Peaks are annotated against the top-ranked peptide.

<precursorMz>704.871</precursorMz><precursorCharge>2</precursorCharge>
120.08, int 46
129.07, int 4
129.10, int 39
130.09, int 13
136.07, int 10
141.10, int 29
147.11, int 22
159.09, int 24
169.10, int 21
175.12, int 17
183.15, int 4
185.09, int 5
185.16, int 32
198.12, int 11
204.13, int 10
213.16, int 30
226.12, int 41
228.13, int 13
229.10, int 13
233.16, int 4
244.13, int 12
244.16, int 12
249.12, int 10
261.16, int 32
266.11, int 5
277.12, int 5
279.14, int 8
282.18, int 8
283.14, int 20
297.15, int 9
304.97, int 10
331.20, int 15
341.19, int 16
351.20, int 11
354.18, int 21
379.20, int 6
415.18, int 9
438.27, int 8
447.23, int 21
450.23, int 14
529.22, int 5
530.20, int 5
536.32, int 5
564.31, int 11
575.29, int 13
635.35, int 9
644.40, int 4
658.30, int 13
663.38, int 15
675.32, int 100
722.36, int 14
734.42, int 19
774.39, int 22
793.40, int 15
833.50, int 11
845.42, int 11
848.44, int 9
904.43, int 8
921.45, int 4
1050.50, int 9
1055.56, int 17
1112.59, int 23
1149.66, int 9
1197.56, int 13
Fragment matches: 147.11 is y1 | 261.16 is y2 | 447.23 is y3 | 675.32 is y5 | 774.39 is y6 | 845.42 is y7 | 1055.56 is y9 | 1112.59 is y10 | 169.10 is b2 | 297.15 is b3 | 354.18 is b4 | 564.31 is b6 | 635.35 is b7 | 734.42 is b8 | 129.10 is y1-H2O | 130.09 is y1-NH3 | 244.13 is y2-NH3 | 658.30 is y5-NH3 | 279.14 is b3-H2O | 141.10 is a2 | 536.32 is a6 | 198.12 is int(PQ-CO) | 226.12 is int(PQ) | 229.10 is int(PM) | 282.18 is int(PLA) | 283.14 is int(PQG) | 415.18 is int(PMW) | 529.22 is int(PMWN) | 159.09 is imm W
Sequence: APQGPLAVPMWNK [very strong, 99%]
Share of listed intensity explained: 59%; Cleavages seen: 9 of 12; Protein match: Inhibitor of Bruton tyrosine kinase (Ibtk, Q6ZPR6); Position in protein: 1337-1349; Taxon: Mus musculus

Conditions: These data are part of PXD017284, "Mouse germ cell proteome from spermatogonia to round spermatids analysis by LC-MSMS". Biological source: Mus musculus. Proteomic profiling of mouse male germ cells isolated at nine sub-stages of spermatogenesis, from spermatogonia through meiosis to round spermatids. Each sample's peptides were split into five high-pH fractions and each fraction was analysed three times. Experimental condition: material: male germ cells; fraction: fraction 5. The peptides result from digestion with trypsin. The peptide ions were fragmented by HCD; the mass spectrometer was Q Exactive HF.